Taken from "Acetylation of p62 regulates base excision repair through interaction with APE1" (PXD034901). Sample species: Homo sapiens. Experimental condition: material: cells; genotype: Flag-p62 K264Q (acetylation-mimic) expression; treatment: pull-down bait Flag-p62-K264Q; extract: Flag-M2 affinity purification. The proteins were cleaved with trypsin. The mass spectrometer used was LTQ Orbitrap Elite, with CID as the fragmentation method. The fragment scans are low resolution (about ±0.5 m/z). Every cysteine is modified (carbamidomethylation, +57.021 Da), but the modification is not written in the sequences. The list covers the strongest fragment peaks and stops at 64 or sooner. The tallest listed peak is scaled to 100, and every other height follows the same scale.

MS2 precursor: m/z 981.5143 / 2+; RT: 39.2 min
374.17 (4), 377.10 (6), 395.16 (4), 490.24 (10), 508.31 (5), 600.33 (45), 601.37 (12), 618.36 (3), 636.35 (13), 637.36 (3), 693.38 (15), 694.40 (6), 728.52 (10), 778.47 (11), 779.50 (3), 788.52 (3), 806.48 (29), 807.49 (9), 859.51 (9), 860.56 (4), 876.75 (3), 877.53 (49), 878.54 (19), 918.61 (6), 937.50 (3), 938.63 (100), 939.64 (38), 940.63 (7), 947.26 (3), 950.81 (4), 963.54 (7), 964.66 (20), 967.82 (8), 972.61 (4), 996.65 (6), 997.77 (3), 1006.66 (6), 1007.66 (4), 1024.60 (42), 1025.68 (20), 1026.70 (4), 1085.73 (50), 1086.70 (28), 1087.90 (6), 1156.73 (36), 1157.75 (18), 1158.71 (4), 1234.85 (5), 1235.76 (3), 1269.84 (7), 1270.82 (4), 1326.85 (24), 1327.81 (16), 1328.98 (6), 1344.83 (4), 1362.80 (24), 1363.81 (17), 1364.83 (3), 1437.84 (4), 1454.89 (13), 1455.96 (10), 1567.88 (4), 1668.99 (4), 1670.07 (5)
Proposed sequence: [Formyl]-HQTLQGLAFPLQPEAQR
Certainty: 0.85
Alternatives: another sequence or form - 0.15
Monoisotopic mass: 1961.0119 Da
Precursor error: +1.1 ppm
Matched intensity: 88%
Backbone bonds with an ion: 11 of 16
Species: Homo sapiens
Order not fixed by the main ion series: H1-Q2, P10-L11, P13-E14, A15-R17
Annotated peaks: 374.17 = y3 | 377.10 = b3-H2O | 395.16 = b3 | 490.24 = b4-H2O | 508.31 = b4 | 600.33 = y5 | 601.37 = y5 M+1 | 618.36 = b5-H2O | 636.35 = b5 | 637.36 = b5 M+1 | 693.38 = b6 | 694.40 = b6 M+1 | 728.52 = y6 | 778.47 = a7 | 788.52 = b7-H2O | 806.48 = b7 | 807.49 = b7 M+1 | 859.51 = b8-H2O | 877.53 = b8 | 878.54 = b8 M+1 | 938.63 = y8 | 939.64 = y8 M+1 | 972.61 = parent-H2O^2 | 996.65 = a9 | 1006.66 = b9-H2O | 1024.60 = b9 | 1025.68 = b9 M+1 | 1085.73 = y9 | 1086.70 = y9 M+1 | 1156.73 = y10 | 1157.75 = y10 M+1 | 1234.85 = b11 | 1235.76 = b11 M+1 | 1269.84 = y11 | 1270.82 = y11 M+1 | 1326.85 = y12 | 1327.81 = y12 M+1 | 1344.83 = b12-H2O | 1362.80 = b12 | 1363.81 = b12 M+1 | 1437.84 = y13-NH3 | 1454.89 = y13 | 1455.96 = y13 M+1 | 1567.88 = y14 | 1668.99 = y15